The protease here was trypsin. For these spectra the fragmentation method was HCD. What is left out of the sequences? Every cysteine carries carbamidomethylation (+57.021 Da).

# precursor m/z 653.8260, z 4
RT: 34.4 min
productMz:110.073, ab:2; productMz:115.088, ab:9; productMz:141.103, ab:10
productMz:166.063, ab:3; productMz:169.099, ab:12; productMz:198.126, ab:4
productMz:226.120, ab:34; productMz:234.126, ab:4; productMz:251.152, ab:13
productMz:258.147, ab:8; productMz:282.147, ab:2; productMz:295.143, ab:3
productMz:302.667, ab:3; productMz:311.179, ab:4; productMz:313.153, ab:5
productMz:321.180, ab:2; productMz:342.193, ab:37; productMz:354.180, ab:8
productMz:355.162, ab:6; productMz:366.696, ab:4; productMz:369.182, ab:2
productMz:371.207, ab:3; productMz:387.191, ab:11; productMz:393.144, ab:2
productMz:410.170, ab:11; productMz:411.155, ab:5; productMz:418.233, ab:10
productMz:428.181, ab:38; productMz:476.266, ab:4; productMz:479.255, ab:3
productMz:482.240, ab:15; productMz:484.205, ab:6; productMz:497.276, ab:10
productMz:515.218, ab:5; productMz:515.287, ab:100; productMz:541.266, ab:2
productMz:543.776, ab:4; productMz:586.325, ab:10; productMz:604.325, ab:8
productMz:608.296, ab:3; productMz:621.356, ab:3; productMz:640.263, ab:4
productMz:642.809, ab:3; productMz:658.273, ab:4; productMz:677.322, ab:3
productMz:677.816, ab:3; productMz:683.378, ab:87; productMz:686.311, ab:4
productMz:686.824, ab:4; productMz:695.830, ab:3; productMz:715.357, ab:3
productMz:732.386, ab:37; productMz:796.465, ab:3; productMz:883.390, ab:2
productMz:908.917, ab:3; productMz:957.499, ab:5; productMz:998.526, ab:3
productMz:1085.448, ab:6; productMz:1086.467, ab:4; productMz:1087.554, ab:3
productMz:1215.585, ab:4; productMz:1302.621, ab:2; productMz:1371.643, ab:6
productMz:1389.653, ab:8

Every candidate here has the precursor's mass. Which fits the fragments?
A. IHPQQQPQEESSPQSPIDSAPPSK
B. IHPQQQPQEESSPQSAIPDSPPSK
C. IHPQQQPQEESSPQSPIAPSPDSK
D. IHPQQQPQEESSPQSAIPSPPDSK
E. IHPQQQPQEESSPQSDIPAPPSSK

E, that is, IHPQQQPQEESSPQSDIPAPPSSK.

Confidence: 99%
Assignments: y3 321.180, y4 418.233, y5 515.287, y5²⁺ 258.147, y6 586.325, y7 683.378, y7²⁺ 342.193, y8 796.465, y10 998.526, b2 251.152, b4 476.266, b5 604.325, b5²⁺ 302.667, b6 732.386, b6²⁺ 366.696, b8 957.499, b8²⁺ 479.255, b9²⁺ 543.776, b10 1215.585, b10²⁺ 608.296, b11 1302.621, b12 1389.653, b16²⁺ 908.917, y5-H2O 497.276, b6-NH3 715.357, b11-H2O²⁺ 642.809, b12-H2O 1371.643, int PA-CO 141.103, int PA 169.099, int PQ-CO 198.126, int PQ 226.120, int PPS 282.147, int SPQ-H2O 295.143, int SPQ 313.153, int PQQ 354.180, int PQE 355.162, int PPSS 369.182, int PQSD 428.181, int PQQQ 482.240, int PQEE 484.205, int PQSDI 541.266, int PQEESS 658.273, immonium H 110.073